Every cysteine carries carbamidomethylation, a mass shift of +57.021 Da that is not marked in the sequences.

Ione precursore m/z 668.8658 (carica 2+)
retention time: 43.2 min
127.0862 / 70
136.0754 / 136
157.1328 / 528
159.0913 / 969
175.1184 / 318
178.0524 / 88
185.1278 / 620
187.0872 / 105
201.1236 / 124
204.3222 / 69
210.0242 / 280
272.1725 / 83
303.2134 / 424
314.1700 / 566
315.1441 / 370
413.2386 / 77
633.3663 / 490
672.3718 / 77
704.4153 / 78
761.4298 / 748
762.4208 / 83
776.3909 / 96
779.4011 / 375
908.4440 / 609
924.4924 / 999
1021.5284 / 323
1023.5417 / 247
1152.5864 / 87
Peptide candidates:
1) ALEVYGAPVYVR (confidence 0.99)
Modifications: none; Molecular formula: C63H97N15O17; Precursor mass error: -1.2 ppm; Intensity explained: 50%; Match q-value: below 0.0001; Protein match: 4-hydroxy-3-methylbut-2-enyl diphosphate reductase (ispH, A0A9R0P5P7); Residues: 47-58; Taxon: Amycolatopsis mediterranei; Observed mass: 1335.717 Da
Peak identities:
136.08,Y immonium
157.13,a2
175.12,y1
185.13,b2
314.17,b3
413.24,b4
633.37,y5
704.42,y6
761.43,y7
924.49,y8
Probably mixed in: GAWLEFDVDKR [z=2] - y2 303.21, b3 315.14, y6 779.40, y7 908.44, y8 1021.53

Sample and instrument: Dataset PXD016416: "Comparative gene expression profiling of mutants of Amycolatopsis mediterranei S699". Sample organism: Amycolatopsis mediterranei S699. Recorded for this sample: material: cells. Digestion: trypsin. Instrument for these spectra: Q Exactive.